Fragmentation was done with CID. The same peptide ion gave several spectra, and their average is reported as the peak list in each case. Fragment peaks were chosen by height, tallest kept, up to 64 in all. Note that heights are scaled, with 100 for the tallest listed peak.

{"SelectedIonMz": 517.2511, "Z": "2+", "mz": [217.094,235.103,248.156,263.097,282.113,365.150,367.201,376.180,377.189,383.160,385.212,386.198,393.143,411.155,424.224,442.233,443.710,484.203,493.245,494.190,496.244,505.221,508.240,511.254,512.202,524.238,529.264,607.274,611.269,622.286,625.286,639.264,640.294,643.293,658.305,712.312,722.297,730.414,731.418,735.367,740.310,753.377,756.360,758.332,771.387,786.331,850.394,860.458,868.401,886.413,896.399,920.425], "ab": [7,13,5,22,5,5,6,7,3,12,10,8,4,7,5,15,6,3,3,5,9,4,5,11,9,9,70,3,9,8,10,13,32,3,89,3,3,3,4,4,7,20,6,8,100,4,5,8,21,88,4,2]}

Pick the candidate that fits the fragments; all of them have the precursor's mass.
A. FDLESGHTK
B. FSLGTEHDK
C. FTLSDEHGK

A, namely FDLESGHTK. The b and y ion matches total 13 for A, 3 for B and 2 for C.

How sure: high, 99%
Fragment matches: 248.156 (y2) | 385.212 (y3) | 442.233 (y4) | 529.264 (y5) | 658.305 (y6) | 771.387 (y7) | 386.198 (y7^2) | 886.413 (y8) | 443.710 (y8^2) | 263.097 (b2) | 376.180 (b3) | 505.221 (b4) | 786.331 (b7) | 367.201 (y3-H2O) | 424.224 (y4-H2O) | 511.254 (y5-H2O) | 640.294 (y6-H2O) | 753.377 (y7-H2O) | 377.189 (y7-H2O^2) | 868.401 (y8-H2O) | 235.103 (a2) | 758.332 (a7) | 508.240 (parent-H2O^2) | 282.113 (internal SGH) | 383.160 (internal SGHT) | 411.155 (internal ESGH)